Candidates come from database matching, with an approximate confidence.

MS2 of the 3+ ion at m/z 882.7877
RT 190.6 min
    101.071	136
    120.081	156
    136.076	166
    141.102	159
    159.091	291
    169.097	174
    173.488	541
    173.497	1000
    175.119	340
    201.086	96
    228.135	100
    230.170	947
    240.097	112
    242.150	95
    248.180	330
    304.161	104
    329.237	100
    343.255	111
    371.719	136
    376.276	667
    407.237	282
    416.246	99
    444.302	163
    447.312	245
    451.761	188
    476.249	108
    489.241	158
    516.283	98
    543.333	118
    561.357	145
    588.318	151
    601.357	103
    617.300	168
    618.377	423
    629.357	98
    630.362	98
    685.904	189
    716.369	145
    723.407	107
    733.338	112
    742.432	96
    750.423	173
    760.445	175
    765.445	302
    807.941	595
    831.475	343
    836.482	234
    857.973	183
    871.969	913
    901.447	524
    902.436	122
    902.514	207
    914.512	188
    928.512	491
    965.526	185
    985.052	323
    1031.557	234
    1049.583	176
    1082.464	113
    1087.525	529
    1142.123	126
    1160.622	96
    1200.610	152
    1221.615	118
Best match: [TMT6plex]-TLQSTAAEQMGVIWGQVQGQER [98%]
Chemical formula: C110[13C]4H185N32[15N]O37S; Monoisotopic mass: 2645.3434 Da; Share of listed intensity explained: 30%; Cleavages seen: 13 of 21; Observed mass: 2645.341 Da; Residues the ladder does not order: T1-L2, Q3-T5, Q9-V12, G15-Q16, G19-Q20
Matched peaks: 101.07 [imm Q], 159.09 [imm W], 175.12 [y1], 230.17 [tag ion], 304.16 [y2], 444.30 [b2], 489.24 [y4], 617.30 [y5], 716.37 [y6], 742.43 [b5-H2O], 760.45 [b5], 831.48 [b6], 901.45 [y8], 902.51 [b7], 1031.56 [b8], 1087.53 [y9], 1200.61 [y10]
Likely co-fragmented peptide: [TMT6plex]-EQTPGK[TMT6plex]GTLEDQIIQANPALEAFGNAK[TMT6plex] (4+, m/z 882.74): 376.28 [y1], 447.31 [y2], 561.36 [y3], 588.32 [b3], 618.38 [y4], 765.45 [y5], 836.48 [y6], 965.53 [y7]

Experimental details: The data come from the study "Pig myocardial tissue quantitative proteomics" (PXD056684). The sample analysed here came from Sus scrofa domesticus. The study asks how low cumulative doses of doxorubicin affect the myocardium of pigs with pre-existing left ventricular pressure overload from aortic banding. Sixteen pigs were split into control, doxorubicin, banding and banding plus doxorubicin groups, and the heart tissue was analysed by TMT10plex quantitative proteomics, with groups mixed within each multiplex run. The sample: strain: Large White; material: myocardial tissue. Protease for the digest: trypsin. Setup: Orbitrap Fusion, HCD.